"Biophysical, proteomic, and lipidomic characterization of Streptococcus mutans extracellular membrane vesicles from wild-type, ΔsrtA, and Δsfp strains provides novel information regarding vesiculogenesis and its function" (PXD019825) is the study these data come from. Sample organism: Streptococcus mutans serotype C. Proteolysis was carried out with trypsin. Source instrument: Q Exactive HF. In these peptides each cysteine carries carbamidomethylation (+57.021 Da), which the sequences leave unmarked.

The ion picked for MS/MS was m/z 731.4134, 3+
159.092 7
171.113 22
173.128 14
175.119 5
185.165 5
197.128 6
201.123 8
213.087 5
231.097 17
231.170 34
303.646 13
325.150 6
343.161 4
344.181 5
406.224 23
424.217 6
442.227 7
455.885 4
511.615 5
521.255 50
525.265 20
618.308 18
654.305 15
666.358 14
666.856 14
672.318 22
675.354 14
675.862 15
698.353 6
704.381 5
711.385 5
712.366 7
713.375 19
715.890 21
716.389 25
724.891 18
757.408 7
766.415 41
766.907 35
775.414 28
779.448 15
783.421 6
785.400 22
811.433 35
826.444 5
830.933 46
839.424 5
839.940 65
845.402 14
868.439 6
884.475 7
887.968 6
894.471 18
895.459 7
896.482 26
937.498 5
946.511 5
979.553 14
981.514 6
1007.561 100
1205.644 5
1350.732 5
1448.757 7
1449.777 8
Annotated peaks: {"231.170": "y2+", "712.366": "b7+", "811.433": "b8+", "406.224": "b8++", "1007.561": "b10+", "1205.644": "b12+", "675.354": "b14++", "1448.757": "b15+", "724.891": "b15++", "775.414": "b16++", "839.940": "b17++", "896.482": "b18++", "981.514": "b20++", "666.358": "b14-H2O++", "666.856": "b14-NH3++", "715.890": "b15-H2O++", "716.389": "b15-NH3++", "766.415": "b16-H2O++", "766.907": "b16-NH3++", "830.933": "b17-H2O++", "887.968": "b18-NH3++", "937.498": "b19-NH3++", "201.123": "a2+", "171.113": "int VA", "197.128": "int VP", "213.087": "int TE-H2O", "231.097": "int TE", "343.161": "int PTGS", "344.181": "int TEL", "442.227": "int PTGSV", "675.862": "b14++ M+1"}
What it could be: {"LDGAAQRVPVPTGSVTELVAVL": 0.90}
Formula: C97H166N26O31
Monoisotopic mass: 2191.2212 Da
Share of listed intensity explained: 64%
Bond coverage: 10 of 21
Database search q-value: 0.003
Protein's organism: Streptococcus mutans
Measured neutral mass: 2191.218 Da
Peptide ends: one end was not made by the enzyme
Stretches of unproven order: L1-R7, P9-V10, P11-T12, G13-S14, V19-A20, V21-L22